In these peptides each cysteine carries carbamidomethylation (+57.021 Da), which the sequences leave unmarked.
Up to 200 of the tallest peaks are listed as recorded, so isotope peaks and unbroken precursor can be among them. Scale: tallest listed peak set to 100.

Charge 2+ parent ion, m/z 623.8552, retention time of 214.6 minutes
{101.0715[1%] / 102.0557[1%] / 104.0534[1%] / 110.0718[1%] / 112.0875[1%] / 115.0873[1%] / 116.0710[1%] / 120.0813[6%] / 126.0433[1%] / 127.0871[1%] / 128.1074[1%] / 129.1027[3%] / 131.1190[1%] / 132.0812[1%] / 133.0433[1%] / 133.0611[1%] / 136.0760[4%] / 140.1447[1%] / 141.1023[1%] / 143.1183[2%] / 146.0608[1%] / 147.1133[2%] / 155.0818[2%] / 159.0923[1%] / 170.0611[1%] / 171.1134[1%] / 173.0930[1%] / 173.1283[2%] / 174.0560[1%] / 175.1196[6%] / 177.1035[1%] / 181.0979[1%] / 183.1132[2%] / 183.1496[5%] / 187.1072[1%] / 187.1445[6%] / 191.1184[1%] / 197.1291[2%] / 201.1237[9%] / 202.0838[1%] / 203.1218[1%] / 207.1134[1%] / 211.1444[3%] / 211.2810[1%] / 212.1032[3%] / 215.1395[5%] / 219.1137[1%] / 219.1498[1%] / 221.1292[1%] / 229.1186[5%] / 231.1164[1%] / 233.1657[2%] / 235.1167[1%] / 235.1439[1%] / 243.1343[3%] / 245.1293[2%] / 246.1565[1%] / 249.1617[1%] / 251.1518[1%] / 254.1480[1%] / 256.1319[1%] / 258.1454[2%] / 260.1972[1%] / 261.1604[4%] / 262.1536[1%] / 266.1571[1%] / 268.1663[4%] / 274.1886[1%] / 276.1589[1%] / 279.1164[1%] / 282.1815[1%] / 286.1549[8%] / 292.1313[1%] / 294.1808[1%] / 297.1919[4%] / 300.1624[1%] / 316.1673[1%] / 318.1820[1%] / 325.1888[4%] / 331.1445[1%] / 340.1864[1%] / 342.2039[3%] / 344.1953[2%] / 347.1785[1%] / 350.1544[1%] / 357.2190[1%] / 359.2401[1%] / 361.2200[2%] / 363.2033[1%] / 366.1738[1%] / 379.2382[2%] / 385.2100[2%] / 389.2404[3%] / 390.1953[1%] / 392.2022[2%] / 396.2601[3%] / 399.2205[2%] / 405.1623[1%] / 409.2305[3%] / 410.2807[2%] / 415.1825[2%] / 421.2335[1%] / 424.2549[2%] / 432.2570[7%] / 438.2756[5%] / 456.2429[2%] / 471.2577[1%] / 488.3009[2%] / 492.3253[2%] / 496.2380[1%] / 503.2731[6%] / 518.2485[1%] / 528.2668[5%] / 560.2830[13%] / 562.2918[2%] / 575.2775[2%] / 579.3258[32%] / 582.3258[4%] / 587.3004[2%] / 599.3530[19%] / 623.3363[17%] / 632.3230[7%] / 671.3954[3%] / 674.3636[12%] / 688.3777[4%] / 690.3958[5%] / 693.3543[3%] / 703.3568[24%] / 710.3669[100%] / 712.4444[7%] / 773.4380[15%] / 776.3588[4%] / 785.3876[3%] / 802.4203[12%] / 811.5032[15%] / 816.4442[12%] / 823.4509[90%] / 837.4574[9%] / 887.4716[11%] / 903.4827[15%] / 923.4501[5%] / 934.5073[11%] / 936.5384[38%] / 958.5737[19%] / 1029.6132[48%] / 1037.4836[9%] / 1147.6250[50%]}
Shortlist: {"VGGPLLMFAVSR": "99%"}
PTMs: none
Formula: C57H95N15O14S
Error: +4.4 ppm
Matched intensity: 45%
Cleavages seen: 9 of 11
Measured neutral mass: 1245.696 Da
Order not fixed by the main ion series: G2-P4
Identified fragments: [(710.3669, "y6"), (823.4509, "y7"), (1147.6250, "y11"), (936.5384, "y8"), (579.3258, "y5"), (432.2570, "y4"), (175.1196, "y1"), (120.0813, "imm(F)"), (183.1496, "int(PL-CO)"), (325.1888, "int(GGPL)"), (268.1663, "int(GPL)"), (211.1444, "int(PL)"), (396.2601, "a5"), (129.1027, "a2"), (212.1032, "int(GGP)"), (392.2022, "int(LMF)"), (424.2549, "b5"), (258.1454, "int(AVS)"), (344.1953, "y3-NH3"), (361.2200, "y3"), (155.0818, "int(GP)"), (219.1137, "int(FA)"), (350.1544, "int(MFA)"), (318.1820, "int(FAV)"), (279.1164, "int(MF)"), (262.1536, "y2"), (191.1184, "int(FA-CO)"), (187.1072, "int(VS)"), (127.0871, "int(GP-CO)"), (112.0875, "imm(R-NH3)"), (104.0534, "imm(M)")]
Likely interfering peptide: AVCMLSNTTAIAEAWAR (3+, m/z 622.31): b2 171.1134, y2 246.1565, b3 331.1445, y4 503.2731, y6 703.3568, y8 887.4716

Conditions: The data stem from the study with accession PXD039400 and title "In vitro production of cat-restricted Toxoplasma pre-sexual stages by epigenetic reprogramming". Organisms in this study: Homo sapiens and Toxoplasma gondii RH. Experimental condition: strain: RH AP2XII-1 mAID / AP2XI-2 mAID; material: infected human foreskin fibroblast cells; genotype: AP2XII-1 and AP2XI-2 conditional double knockdown (auxin-inducible degron); treatment: indole-3-acetic acid (AP2 depletion); time: 48 h; medium: DMEM with 10% fetal bovine serum. Protease used: trypsin. Note that the instrument was Q Exactive HF.